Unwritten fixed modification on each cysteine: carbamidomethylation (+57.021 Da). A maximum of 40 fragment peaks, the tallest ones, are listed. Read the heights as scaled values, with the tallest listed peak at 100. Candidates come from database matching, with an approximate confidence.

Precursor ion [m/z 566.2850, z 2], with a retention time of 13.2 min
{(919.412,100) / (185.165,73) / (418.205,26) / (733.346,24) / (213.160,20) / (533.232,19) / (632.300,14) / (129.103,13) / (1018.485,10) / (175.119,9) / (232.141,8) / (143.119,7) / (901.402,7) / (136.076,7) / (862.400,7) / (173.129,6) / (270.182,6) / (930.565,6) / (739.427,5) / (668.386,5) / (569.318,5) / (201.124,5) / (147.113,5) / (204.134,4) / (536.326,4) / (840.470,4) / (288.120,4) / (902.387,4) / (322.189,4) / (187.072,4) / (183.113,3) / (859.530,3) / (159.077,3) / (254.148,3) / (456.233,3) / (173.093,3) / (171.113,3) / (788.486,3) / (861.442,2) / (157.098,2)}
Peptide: LVGETVDGEGR (confidence 99%)
Chemical formula: C46H78N14O19; Calculated monoisotopic mass: 1130.5568 Da; Mass error: -1.2 ppm; Matched intensity: 81%; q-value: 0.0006; Neutral mass: 1130.555 Da
Assignments:
  919.412 y9
  185.165 a2
  418.205 y4
  733.346 y7
  213.160 b2
  533.232 y5
  632.300 y6
  129.103 internal VG-CO
  1018.485 y10
  175.119 y1
  232.141 y2
  901.402 y9-H2O
  173.129 internal TV-CO
  270.182 b3
  201.124 internal TV
  288.120 internal GET
  902.387 y9-NH3
  187.072 internal GE
  183.113 internal TV-H2O
  159.077 internal GE-CO
  157.098 internal VG

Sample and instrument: Proteins were proteolysed with trypsin. Instrument and fragmentation method: Q Exactive HF, HCD.